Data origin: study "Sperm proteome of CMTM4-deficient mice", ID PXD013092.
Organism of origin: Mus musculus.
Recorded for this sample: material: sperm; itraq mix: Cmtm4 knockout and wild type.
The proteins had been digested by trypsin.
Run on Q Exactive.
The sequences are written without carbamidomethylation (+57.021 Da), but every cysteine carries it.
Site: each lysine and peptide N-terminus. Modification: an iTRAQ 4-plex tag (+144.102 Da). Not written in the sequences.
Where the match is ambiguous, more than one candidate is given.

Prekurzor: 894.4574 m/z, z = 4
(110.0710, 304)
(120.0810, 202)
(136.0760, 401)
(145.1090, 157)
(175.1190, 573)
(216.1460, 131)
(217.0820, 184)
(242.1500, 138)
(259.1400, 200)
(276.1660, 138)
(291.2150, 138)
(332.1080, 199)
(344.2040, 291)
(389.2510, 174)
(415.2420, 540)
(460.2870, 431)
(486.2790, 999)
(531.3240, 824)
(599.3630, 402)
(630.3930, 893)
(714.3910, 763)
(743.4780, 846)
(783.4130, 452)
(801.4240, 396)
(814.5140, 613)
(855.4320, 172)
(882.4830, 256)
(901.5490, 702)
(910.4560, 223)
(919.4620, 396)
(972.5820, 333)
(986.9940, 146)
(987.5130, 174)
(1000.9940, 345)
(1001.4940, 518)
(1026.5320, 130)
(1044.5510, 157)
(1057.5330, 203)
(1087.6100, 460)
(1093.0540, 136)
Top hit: AQAALDSVSGLEQGHTQYLASSEDASALVAALTR - secure, 99%
PTMs: only the fixed ones
Chemical formula: C149[13C]3H248N43[15N]O55
Error: -0.8 ppm
Matched intensity: 97%
Source protein: Huntingtin-interacting protein 1-related protein (Hip1r, Q9JKY5)
Position in protein: 661-694
Order not shown by the fragments: V8-S9, L11-T16, S21-E23
Identified fragments:
110.0710,immonium H
136.0760,immonium Y
145.1090,intact tag
175.1190,y(1)
216.1460,b(1)
217.0820,SE internal
242.1500,VAA internal
259.1400,y(2)-NH3
276.1660,y(2)
332.1080,SED internal
344.2040,b(2)
389.2510,y(3)
415.2420,b(3)
460.2870,y(4)
486.2790,b(4)
531.3240,y(5)
599.3630,b(5)
630.3930,y(6)
714.3910,b(6)
743.4780,y(7)
783.4130,b(7)-H2O
801.4240,b(7)
814.5140,y(8)
855.4320,b(16)^2+
882.4830,b(8)-H2O
901.5490,y(9)
910.4560,b(17)-H2O^2+
919.4620,b(17)^2+
972.5820,y(10)
987.5130,b(9)
1000.9940,b(18)^2+
1001.4940,b(18)^2+ iso1
1026.5320,b(10)-H2O
1044.5510,b(10)
1057.5330,b(19)^2+
1087.6100,y(11)
1093.0540,b(20)^2+